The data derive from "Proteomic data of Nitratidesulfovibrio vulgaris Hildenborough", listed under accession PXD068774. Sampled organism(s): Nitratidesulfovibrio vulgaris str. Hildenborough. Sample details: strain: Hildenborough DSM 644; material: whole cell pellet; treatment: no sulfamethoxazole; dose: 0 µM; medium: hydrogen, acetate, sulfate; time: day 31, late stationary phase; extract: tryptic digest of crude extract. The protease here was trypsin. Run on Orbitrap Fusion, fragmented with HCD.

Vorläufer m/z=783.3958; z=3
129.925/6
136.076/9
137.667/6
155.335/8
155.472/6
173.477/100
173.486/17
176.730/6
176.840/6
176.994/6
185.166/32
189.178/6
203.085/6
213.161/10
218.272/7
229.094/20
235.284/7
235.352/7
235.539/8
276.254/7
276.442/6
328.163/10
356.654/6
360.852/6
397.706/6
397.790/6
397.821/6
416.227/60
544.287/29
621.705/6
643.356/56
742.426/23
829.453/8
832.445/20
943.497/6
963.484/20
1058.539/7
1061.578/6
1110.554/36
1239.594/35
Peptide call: LVFTTDLGGDGTIDNSVVQPGSR
Confidence in the match: probable, 90%
Monoisotopic mass: 2347.1656 Da
Error: +0.0 ppm
Matched intensity: 36%
Cleavages seen: 8 of 22
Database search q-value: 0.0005
Order not shown by the fragments: L1-V2, F3-I13, P20-R23
Identified fragments: 416.227 = y4, 643.356 = y6, 185.166 = a2, 544.287 = y5, 742.426 = y7, 213.161 = b2, 829.453 = y8, 1058.539 = y10, 943.497 = y9
Probable co-eluting peptide: NNVEFMVADEASLK (2+), giving 229.094 = b2, 328.163 = b3, 832.445 = y8, 963.484 = y9, 1110.554 = y10, 1239.594 = y11